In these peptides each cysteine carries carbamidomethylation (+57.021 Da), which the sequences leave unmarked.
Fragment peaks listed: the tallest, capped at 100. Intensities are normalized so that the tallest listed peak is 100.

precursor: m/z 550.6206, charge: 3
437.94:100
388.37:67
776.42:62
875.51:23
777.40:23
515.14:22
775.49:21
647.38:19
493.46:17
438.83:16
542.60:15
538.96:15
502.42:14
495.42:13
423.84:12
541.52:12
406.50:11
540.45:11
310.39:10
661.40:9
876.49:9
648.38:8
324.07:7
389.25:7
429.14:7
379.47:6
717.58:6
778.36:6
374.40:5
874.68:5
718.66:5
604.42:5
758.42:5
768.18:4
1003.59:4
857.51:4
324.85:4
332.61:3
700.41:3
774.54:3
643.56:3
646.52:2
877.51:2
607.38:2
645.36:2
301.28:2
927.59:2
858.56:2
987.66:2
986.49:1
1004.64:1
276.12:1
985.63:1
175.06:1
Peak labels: b7(2+) 388.37 | y7(2+) 437.94 | y8-H2O(2+) 493.46 | y8(2+) 502.42 | y4-NH3 515.14 | y5 645.36 | b6 647.38 | b6 13C 648.38 | b7-NH3 758.42 | y6 774.54 | b7 775.49 | y7-H2O 857.51 | y7 875.51 | y8 1003.59 | y8 13C 1004.64
Sequences that fit:
1) TILGYVQTELNNER - 99%
Precursor mass error: -1.3 ppm | Cleavages seen: 4 of 13 | Protein match: Fibrous sheath-interacting protein 2 (Fsip2, A2ARZ3) | Residues: 905-918 | Precursor neutral mass: 1648.840 Da | Cleavage: one end was not made by the enzyme | Residues the ladder does not order: T1-V6, L10-R14

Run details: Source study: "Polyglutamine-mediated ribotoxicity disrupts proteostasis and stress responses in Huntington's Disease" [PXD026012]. The study covers Homo sapiens and Mus musculus. The sample: method: CID, ion trap MS/MS peak list (MaxQuant). Proteins were proteolysed with trypsin. Expect fragment mass errors of up to 0.5 m/z.